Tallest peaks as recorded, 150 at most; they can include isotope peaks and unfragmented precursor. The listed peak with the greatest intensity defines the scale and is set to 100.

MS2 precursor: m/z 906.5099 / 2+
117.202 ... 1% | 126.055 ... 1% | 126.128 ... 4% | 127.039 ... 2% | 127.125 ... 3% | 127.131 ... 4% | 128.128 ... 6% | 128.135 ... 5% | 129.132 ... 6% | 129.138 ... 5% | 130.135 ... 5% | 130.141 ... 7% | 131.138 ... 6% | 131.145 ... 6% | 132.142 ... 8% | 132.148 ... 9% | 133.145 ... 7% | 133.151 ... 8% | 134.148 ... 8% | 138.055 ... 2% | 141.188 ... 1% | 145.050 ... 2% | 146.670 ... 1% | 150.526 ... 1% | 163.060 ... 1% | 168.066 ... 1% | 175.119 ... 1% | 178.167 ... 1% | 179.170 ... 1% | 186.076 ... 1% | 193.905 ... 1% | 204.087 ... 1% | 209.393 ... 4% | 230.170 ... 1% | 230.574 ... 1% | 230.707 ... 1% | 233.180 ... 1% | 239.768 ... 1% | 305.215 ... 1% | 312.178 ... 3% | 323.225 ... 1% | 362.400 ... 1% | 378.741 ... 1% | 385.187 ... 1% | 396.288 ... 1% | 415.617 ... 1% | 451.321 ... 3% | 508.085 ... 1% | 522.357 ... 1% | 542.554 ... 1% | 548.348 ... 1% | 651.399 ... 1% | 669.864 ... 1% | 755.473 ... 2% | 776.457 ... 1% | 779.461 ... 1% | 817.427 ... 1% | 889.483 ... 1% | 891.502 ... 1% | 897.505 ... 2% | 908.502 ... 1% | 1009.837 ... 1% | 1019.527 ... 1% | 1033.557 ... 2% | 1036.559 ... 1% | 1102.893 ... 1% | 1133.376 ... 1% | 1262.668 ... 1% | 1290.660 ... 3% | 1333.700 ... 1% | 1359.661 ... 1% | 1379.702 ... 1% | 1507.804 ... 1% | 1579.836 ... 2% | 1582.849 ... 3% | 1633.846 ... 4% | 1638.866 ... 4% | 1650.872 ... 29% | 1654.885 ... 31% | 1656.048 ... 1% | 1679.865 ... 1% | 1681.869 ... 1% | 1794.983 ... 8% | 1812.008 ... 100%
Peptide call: (+304.21)-SRVEQEQEAK(+304.21)
Conf.: high, 90%
PTMs: a TMTpro tag on the N-terminus and a TMTpro tag on K10 | Chemical formula: C64[13C]14H132N18[15N]4O26 | Monoisotopic mass: 1811.0034 Da | Mass error: +1.0 ppm | Explained intensity: 64% | Bond coverage: 7 of 9 | From protein: Ran-binding protein 3 (RANBP3, A0A9F5IHG5) | Precursor neutral mass: 1811.005 Da | Residues the ladder does not order: S1-R2, V3-E4
Explained peaks:
| m/z | ion |
|---|---|
| 451.321 | y1 |
| 522.357 | y2 |
| 651.399 | y3 |
| 779.461 | y4 |
| 908.502 | y5 |
| 1036.559 | y6 |
| 548.348 | b2 |
| 776.457 | b4 |
| 1033.557 | b6 |
| 1290.660 | b8 |
| 1019.527 | y6-NH3 |
| 1262.668 | a8 |
| 897.505 | precursor-H2O 2+ |
| 1812.008 | precursor |
| 305.215 | intact tag |
| 126.128 | reporter |
| 127.125 | reporter |
| 127.131 | reporter |
| 128.128 | reporter |
| 128.135 | reporter |
| 129.132 | reporter |
| 129.138 | reporter |
| 130.135 | reporter |
| 130.141 | reporter |
| 131.138 | reporter |
| 131.145 | reporter |
| 132.142 | reporter |
| 132.148 | reporter |
| 133.145 | reporter |
| 133.151 | reporter |
| 134.148 | reporter |

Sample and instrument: The analysed material came from Python bivittatus. The sample: material: heart ventricle tissue; mixed: pooled feeding timepoints (TMT multiplex). Cleavage enzyme: trypsin. Source instrument: Q Exactive HF-X. The peak lists were processed by MaxQuant, which moves fragments of known charge to their 1+ m/z.